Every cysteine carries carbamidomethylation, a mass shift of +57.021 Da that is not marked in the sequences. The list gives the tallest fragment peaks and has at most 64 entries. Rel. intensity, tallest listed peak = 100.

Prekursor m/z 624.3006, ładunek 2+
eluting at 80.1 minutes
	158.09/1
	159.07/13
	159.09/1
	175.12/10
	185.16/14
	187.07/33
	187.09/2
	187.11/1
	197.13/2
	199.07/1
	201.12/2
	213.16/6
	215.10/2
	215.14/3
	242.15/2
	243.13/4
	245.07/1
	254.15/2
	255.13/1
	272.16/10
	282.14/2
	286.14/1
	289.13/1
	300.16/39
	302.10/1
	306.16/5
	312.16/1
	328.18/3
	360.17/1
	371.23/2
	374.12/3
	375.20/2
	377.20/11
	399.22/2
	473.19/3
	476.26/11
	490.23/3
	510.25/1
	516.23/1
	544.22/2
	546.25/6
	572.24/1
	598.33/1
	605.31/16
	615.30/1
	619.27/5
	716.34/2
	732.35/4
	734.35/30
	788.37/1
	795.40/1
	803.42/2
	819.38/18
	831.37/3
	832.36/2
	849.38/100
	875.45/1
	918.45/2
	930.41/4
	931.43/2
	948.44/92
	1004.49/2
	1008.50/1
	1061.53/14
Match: GEIVDEEVAMR
Probability: 99%
Molecular formula: C51H86N14O20S; Calculated mass: 1246.5864 Da; Error: +0.2 ppm; Intensity explained: 83%; Bond coverage: 9 of 10; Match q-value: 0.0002; Taxon: Aquifex aeolicus; Precursor neutral mass: 1246.587 Da; Cleavage: one end was not made by the enzyme; Order taken from the database: G1-E2
Peak assignments:
175.12,y1
306.16,y2
377.20,y3
476.26,y4
605.31,y5
734.35,y6
849.38,y7
948.44,y8
1061.53,y9
187.07,b2
300.16,b3
399.22,b4
158.09,y1-NH3
289.13,y2-NH3
360.17,y3-NH3
716.34,y6-H2O
831.37,y7-H2O
282.14,b3-H2O
159.07,a2
272.16,a3
371.23,a4
185.16,int IV-CO
213.16,int IV
215.14,int EI-CO
243.13,int EI
374.12,int DEE
473.19,int VDEE

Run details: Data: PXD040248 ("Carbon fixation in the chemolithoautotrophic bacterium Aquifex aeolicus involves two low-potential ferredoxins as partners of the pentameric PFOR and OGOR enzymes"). Source organism: Aquifex aeolicus. Experimental condition: strain: VF5; material: cells; medium: SME mineral medium with thiosulfate under H2/CO2; time: late exponential phase; extract: total protein extract (5% SDS), S-Trap digestion. Protease used: trypsin. These are HCD spectra acquired on Q Exactive.